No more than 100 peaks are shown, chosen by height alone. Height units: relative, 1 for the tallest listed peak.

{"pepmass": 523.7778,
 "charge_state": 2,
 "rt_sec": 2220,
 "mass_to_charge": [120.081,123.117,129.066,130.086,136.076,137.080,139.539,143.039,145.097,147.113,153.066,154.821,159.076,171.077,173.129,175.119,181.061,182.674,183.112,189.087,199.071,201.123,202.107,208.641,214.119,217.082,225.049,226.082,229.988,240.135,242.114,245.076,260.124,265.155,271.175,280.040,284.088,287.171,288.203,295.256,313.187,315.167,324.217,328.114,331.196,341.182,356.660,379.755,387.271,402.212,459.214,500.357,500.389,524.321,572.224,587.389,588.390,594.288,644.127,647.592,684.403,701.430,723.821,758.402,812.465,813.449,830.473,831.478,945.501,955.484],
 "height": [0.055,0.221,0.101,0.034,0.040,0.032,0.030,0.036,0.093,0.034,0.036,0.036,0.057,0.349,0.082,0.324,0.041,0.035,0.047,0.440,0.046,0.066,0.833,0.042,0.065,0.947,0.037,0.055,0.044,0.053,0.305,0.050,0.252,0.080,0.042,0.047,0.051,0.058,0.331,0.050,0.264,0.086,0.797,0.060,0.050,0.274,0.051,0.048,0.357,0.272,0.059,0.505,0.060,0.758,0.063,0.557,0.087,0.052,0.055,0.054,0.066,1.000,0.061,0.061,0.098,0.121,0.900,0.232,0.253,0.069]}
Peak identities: y1 +R 175.119 | y2 +L 288.203 | y3 +V 387.271 | y4 +L 500.357 | y5 +S 587.389 | y6 +N 701.430 | y7 +E 830.473 | y8 +D 945.501 | b2 +TD 217.082 | y2-17 271.175 | y6-17 684.403 | y7-18 812.465 | y7-17 813.449 | b2-18 199.071 | b3-18 328.114 | a2 189.087 | SL-28 internal 173.129 | SL-18 internal 183.112 | SL internal 201.123 | DE internal 245.076 | NSL internal 315.167 | y5 13C 588.390 | y7 13C 831.478
Top candidate: TDENSLVLR [secure]
PTMs: none; Formula: C43H75N13O17; Monoisotopic mass: 1045.5404 Da; Precursor mass error: +0.6 ppm; Share of listed intensity explained: 52%; Bonds covered: 8 of 8; From protein: Enoyl-CoA hydratase domain-containing protein 3, mitochondrial (THSYN_05045, A0A2K8U5R8)

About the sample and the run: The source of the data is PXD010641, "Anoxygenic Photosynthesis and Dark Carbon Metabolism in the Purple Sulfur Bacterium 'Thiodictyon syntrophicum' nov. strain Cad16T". The sample was obtained from Candidatus Thiodictyon syntrophicum str. Cad16. Recorded for this sample: strain: Cad16T; genome: GCA_002813775.1; material: cells from in situ dialysis bag culture; medium: autotrophic Pfennig's medium II; setting: Lake Cadagno chemocline, in situ. Enzyme: trypsin. MS2 spectra: HCD, acquired on Q Exactive.